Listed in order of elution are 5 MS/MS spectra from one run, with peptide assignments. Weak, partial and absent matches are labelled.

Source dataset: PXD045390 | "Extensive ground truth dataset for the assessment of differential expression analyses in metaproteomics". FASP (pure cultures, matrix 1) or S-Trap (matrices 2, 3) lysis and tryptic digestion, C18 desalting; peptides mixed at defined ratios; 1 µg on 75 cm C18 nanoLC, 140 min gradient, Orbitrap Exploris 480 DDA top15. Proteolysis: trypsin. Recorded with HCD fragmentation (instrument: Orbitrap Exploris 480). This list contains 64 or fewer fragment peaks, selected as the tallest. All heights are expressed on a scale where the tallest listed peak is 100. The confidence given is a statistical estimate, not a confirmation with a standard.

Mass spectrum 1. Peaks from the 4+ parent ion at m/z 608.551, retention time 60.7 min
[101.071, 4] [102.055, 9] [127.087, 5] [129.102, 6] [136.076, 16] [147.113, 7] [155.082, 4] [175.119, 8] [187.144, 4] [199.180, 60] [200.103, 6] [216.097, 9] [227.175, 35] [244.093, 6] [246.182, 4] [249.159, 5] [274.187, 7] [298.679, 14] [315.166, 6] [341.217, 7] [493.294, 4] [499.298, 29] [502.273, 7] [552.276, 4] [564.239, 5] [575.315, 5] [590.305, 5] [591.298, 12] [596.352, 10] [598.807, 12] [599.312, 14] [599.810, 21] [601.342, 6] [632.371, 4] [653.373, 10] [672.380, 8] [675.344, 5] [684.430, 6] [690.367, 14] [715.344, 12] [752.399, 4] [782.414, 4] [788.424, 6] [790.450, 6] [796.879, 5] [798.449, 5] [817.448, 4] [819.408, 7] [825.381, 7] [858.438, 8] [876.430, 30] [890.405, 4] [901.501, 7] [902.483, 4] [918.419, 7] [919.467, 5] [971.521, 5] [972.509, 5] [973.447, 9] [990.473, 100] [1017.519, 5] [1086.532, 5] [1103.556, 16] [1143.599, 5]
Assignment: IYQRPFGGHMQNYGEGPPVQR [good, 90%]
Formula: C108H159N33O30S; Calculated mass: 2430.1651 Da
Peak annotations:
[101.071, 4](immonium Q) [102.055, 9](immonium E) [127.087, 5](?) [129.102, 6](?) [136.076, 16](immonium Y) [147.113, 7](?) [155.082, 4](?) [175.119, 8](y1) [187.144, 4](?) [199.180, 60](?) [200.103, 6](?) [216.097, 9](?) [227.175, 35](?) [244.093, 6](GEG internal) [246.182, 4](?) [249.159, 5](a2) [274.187, 7](?) [298.679, 14](y5(2+)) [315.166, 6](?) [341.217, 7](?) [493.294, 4](?) [499.298, 29](y4) [502.273, 7](?) [552.276, 4](?) [564.239, 5](?) [575.315, 5](?) [590.305, 5](?) [591.298, 12](?) [596.352, 10](y5) [598.807, 12](?) [599.312, 14](?) [599.810, 21](?) [601.342, 6](?) [632.371, 4](?) [653.373, 10](y6) [672.380, 8](?) [675.344, 5](?) [684.430, 6](?) [690.367, 14](?) [715.344, 12](b12(2+)) [752.399, 4](?) [782.414, 4](y7) [788.424, 6](?) [790.450, 6](?) [796.879, 5](b13(2+)) [798.449, 5](?) [817.448, 4](?) [819.408, 7](?) [825.381, 7](b14(2+)) [858.438, 8](?) [876.430, 30](?) [890.405, 4](?) [901.501, 7](?) [902.483, 4](?) [918.419, 7](b16(2+)) [919.467, 5](?) [971.521, 5](?) [972.509, 5](?) [973.447, 9](?) [990.473, 100](?) [1017.519, 5](?) [1086.532, 5](?) [1103.556, 16](?) [1143.599, 5](?)
Apparently also in the isolation window: ILNGEVTDEVK, 2+, precursor 608.83. Ions: 147.11 (y1), 227.18 (b2), 246.18 (y2), 341.22 (b3), 591.30 (y5), 690.37 (y6), 819.41 (y7), 876.43 (y8), 990.47 (y9), 1103.56 (y10)

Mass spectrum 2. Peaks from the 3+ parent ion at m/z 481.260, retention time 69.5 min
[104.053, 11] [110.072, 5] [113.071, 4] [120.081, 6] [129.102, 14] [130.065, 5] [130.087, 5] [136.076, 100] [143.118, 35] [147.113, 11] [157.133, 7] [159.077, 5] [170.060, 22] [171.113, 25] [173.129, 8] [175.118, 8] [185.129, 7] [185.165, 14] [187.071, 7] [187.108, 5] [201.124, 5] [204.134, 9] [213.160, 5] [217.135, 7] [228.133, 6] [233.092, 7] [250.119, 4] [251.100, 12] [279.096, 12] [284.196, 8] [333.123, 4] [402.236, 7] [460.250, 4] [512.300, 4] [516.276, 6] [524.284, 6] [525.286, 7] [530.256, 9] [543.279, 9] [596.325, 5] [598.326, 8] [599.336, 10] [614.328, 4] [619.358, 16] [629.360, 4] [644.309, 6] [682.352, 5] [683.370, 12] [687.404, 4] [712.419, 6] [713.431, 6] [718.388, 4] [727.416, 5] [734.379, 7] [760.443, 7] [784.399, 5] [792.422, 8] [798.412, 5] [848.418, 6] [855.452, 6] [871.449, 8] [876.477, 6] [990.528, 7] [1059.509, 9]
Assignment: VAIVGMGGLGHM(ox)GVK [fair, 75%]; else VAIVGM(ox)GGLGHMGVK [speculative, 15%]
Too few site-determining ions to place the modification firmly.
Peak annotations (best match):
[104.053, 11](immonium M) [110.072, 5](immonium H) [113.071, 4](?) [120.081, 6](?) [129.102, 14](y1-H2O) [130.065, 5](?) [130.087, 5](y1-NH3) [136.076, 100](?) [143.118, 35](a2) [147.113, 11](y1) [157.133, 7](?) [159.077, 5](?) [170.060, 22](?) [171.113, 25](b2) [173.129, 8](?) [175.118, 8](?) [185.129, 7](?) [185.165, 14](?) [187.071, 7](?) [187.108, 5](?) [201.124, 5](?) [204.134, 9](?) [213.160, 5](?) [217.135, 7](?) [228.133, 6](GGL internal) [233.092, 7](?) [250.119, 4](?) [251.100, 12](?) [279.096, 12](?) [284.196, 8](b3) [333.123, 4](?) [402.236, 7](?) [460.250, 4](?) [512.300, 4](?) [516.276, 6](?) [524.284, 6](?) [525.286, 7](?) [530.256, 9](y11(2+)) [543.279, 9](?) [596.325, 5](?) [598.326, 8](?) [599.336, 10](?) [614.328, 4](?) [619.358, 16](?) [629.360, 4](?) [644.309, 6](y6) [682.352, 5](?) [683.370, 12](?) [687.404, 4](?) [712.419, 6](?) [713.431, 6](?) [718.388, 4](?) [727.416, 5](?) [734.379, 7](?) [760.443, 7](?) [784.399, 5](?) [792.422, 8](?) [798.412, 5](?) [848.418, 6](?) [855.452, 6](?) [871.449, 8](y9) [876.477, 6](?) [990.528, 7](?) [1059.509, 9](y11)

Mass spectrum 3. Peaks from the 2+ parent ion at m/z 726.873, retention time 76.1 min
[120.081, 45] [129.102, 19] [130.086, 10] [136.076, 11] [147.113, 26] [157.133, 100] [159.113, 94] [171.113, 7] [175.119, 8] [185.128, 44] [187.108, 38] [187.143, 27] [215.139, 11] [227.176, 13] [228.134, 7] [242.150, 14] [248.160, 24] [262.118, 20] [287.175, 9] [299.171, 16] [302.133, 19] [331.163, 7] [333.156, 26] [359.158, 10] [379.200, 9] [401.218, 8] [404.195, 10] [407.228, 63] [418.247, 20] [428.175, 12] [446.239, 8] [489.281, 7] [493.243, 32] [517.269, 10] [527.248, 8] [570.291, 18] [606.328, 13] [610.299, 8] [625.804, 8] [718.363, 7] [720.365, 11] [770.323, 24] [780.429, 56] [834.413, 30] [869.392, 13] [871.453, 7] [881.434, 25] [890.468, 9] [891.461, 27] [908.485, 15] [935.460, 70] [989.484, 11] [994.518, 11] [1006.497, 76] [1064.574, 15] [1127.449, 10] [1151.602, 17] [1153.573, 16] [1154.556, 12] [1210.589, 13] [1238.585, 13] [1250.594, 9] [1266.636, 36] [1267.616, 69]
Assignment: SVDSGVQPLYPYK [firm, 99%]
Formula: C67H101N15O21; Calculated mass: 1451.7296 Da
Peak annotations:
[120.081, 45](?) [129.102, 19](y1-H2O) [130.086, 10](y1-NH3) [136.076, 11](immonium Y) [147.113, 26](y1) [157.133, 100](?) [159.113, 94](a2) [171.113, 7](?) [175.119, 8](?) [185.128, 44](?) [187.108, 38](b2) [187.143, 27](?) [215.139, 11](?) [227.176, 13](?) [228.134, 7](?) [242.150, 14](?) [248.160, 24](?) [262.118, 20](?) [287.175, 9](?) [299.171, 16](?) [302.133, 19](b3) [331.163, 7](?) [333.156, 26](?) [359.158, 10](VDSG internal) [379.200, 9](?) [401.218, 8](?) [404.195, 10](?) [407.228, 63](y3) [418.247, 20](?) [428.175, 12](b5-H2O) [446.239, 8](?) [489.281, 7](?) [493.243, 32](?) [517.269, 10](?) [527.248, 8](b6-H2O) [570.291, 18](y4) [606.328, 13](?) [610.299, 8](?) [625.804, 8](?) [718.363, 7](precursor-NH3(2+)) [720.365, 11](?) [770.323, 24](?) [780.429, 56](y6) [834.413, 30](?) [869.392, 13](?) [871.453, 7](?) [881.434, 25](?) [890.468, 9](?) [891.461, 27](y7-NH3) [908.485, 15](y7) [935.460, 70](?) [989.484, 11](?) [994.518, 11](?) [1006.497, 76](?) [1064.574, 15](y9) [1127.449, 10](?) [1151.602, 17](y10) [1153.573, 16](?) [1154.556, 12](?) [1210.589, 13](?) [1238.585, 13](?) [1250.594, 9](?) [1266.636, 36](y11) [1267.616, 69](?)
Apparently also in the isolation window: ALGGFATNNINMTK, 2+, precursor 726.37. Ions: 185.13 (b2), 242.15 (b3), 248.16 (y2), 299.17 (b4), 379.20 (y3), 446.24 (b5), 493.24 (y4), 606.33 (y5), 720.37 (y6), 834.41 (y7), 935.46 (y8), 1006.50 (y9), 1210.59 (y11)

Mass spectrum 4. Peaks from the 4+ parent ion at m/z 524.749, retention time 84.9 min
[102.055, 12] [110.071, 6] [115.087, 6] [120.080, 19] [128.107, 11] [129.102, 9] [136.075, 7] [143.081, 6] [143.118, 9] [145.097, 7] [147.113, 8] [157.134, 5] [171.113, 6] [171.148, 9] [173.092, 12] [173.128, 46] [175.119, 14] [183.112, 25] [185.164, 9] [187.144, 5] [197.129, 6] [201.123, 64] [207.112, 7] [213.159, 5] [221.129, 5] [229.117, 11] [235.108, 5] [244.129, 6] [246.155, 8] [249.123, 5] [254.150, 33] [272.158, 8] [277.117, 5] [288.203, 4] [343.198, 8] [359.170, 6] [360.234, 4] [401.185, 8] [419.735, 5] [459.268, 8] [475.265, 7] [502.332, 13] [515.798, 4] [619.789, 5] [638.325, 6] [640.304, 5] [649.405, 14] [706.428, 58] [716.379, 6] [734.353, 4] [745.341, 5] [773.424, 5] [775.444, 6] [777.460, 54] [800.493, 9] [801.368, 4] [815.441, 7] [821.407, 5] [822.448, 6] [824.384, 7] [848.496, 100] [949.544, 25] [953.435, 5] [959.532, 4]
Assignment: VVDHM(ox)FLDGLEDAYDKGR [good, 90%]
Formula: C91H138N24O31S; Calculated mass: 2094.9681 Da
Peak annotations:
[102.055, 12](immonium E) [110.071, 6](immonium H) [115.087, 6](?) [120.080, 19](immonium F) [128.107, 11](?) [129.102, 9](?) [136.075, 7](immonium Y) [143.081, 6](?) [143.118, 9](?) [145.097, 7](?) [147.113, 8](?) [157.134, 5](?) [171.113, 6](?) [171.148, 9](a2) [173.092, 12](?) [173.128, 46](?) [175.119, 14](y1) [183.112, 25](?) [185.164, 9](?) [187.144, 5](?) [197.129, 6](?) [201.123, 64](?) [207.112, 7](?) [213.159, 5](?) [221.129, 5](?) [229.117, 11](?) [235.108, 5](?) [244.129, 6](?) [246.155, 8](?) [249.123, 5](?) [254.150, 33](?) [272.158, 8](?) [277.117, 5](?) [288.203, 4](?) [343.198, 8](?) [359.170, 6](?) [360.234, 4](y3) [401.185, 8](?) [419.735, 5](?) [459.268, 8](?) [475.265, 7](y4) [502.332, 13](?) [515.798, 4](?) [619.789, 5](y11(2+)) [638.325, 6](y5) [640.304, 5](?) [649.405, 14](?) [706.428, 58](?) [716.379, 6](?) [734.353, 4](?) [745.341, 5](b6) [773.424, 5](?) [775.444, 6](?) [777.460, 54](?) [800.493, 9](?) [801.368, 4](?) [815.441, 7](?) [821.407, 5](?) [822.448, 6](?) [824.384, 7](y7) [848.496, 100](?) [949.544, 25](?) [953.435, 5](y8) [959.532, 4](?)

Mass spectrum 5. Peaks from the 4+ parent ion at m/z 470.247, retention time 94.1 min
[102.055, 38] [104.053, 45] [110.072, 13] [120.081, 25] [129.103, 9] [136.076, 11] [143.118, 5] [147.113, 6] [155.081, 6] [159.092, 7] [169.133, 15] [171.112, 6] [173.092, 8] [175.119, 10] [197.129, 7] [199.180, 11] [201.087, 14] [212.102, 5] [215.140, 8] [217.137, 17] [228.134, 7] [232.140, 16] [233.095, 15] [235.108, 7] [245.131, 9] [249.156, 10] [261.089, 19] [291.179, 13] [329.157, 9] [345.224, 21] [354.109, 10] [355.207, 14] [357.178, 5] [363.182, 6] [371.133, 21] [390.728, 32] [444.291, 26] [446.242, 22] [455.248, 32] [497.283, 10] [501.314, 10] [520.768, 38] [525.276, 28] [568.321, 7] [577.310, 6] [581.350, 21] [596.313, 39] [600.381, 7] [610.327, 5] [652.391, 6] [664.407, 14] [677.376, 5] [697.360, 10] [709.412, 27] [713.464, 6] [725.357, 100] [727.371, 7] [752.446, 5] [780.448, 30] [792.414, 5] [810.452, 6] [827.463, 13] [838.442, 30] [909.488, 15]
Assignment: DGRPVAELMEAGAHVIGR [firm, 99%]
Formula: C79H132N26O25S; Calculated mass: 1876.9578 Da
Peak annotations:
[102.055, 38](immonium E) [104.053, 45](immonium M) [110.072, 13](immonium H) [120.081, 25](?) [129.103, 9](?) [136.076, 11](?) [143.118, 5](VA-CO internal) [147.113, 6](?) [155.081, 6](?) [159.092, 7](?) [169.133, 15](PV-CO internal) [171.112, 6](VA internal) [173.092, 8](AE-CO internal) [175.119, 10](y1) [197.129, 7](PV internal) [199.180, 11](?) [201.087, 14](AE internal) [212.102, 5](?) [215.140, 8](?) [217.137, 17](LM-CO internal) [228.134, 7](?) [232.140, 16](y2) [233.095, 15](ME-CO internal) [235.108, 7](?) [245.131, 9](LM internal) [249.156, 10](?) [261.089, 19](ME internal) [291.179, 13](y5(2+)) [329.157, 9](b3) [345.224, 21](y3) [354.109, 10](?) [355.207, 14](y7(2+)) [357.178, 5](?) [363.182, 6](b7(2+)) [371.133, 21](?) [390.728, 32](y8(2+)) [444.291, 26](y4) [446.242, 22](y9-H2O(2+)) [455.248, 32](y9(2+)) [497.283, 10](a5) [501.314, 10](?) [520.768, 38](y10(2+)) [525.276, 28](b5) [568.321, 7](a6) [577.310, 6](y11(2+)) [581.350, 21](y5) [596.313, 39](b6) [600.381, 7](?) [610.327, 5](?) [652.391, 6](y6) [664.407, 14](?) [677.376, 5](?) [697.360, 10](a7) [709.412, 27](y7) [713.464, 6](?) [725.357, 100](b7) [727.371, 7](?) [752.446, 5](?) [780.448, 30](y8) [792.414, 5](?) [810.452, 6](?) [827.463, 13](?) [838.442, 30](b8) [909.488, 15](y9)